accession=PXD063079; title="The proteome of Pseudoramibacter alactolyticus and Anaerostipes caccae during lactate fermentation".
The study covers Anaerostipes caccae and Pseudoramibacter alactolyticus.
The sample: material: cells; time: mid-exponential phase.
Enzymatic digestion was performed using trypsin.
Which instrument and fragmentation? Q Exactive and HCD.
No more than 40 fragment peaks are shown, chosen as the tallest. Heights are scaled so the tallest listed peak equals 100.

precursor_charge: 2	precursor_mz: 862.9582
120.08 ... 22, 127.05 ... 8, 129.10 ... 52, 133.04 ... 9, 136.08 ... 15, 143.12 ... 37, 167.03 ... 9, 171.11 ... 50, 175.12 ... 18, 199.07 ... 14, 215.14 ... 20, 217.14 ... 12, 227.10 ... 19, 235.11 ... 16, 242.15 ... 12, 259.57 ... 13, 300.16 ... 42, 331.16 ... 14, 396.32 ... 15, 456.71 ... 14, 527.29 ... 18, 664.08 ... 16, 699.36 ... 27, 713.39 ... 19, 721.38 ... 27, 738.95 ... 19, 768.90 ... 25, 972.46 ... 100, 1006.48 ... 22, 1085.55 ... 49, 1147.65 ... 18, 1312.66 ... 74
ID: AVELGGLISGEHGIGMGK - fairly high, 90%
PTMs: none | Formula: C74H125N21O24S | Precursor error: +5.3 ppm | Measured neutral mass: 1723.902 Da | Residues whose order the peaks leave open: A1-V2, S9-E11, H12-K18
Assignments:
  699.36 y7
  972.46 y10
  1085.55 y11
  1312.66 y14
  713.39 y15²⁺
  171.11 b2
  300.16 b3
  527.29 b6
  129.10 y1-H2O
  768.90 y16-H2O²⁺
  143.12 a2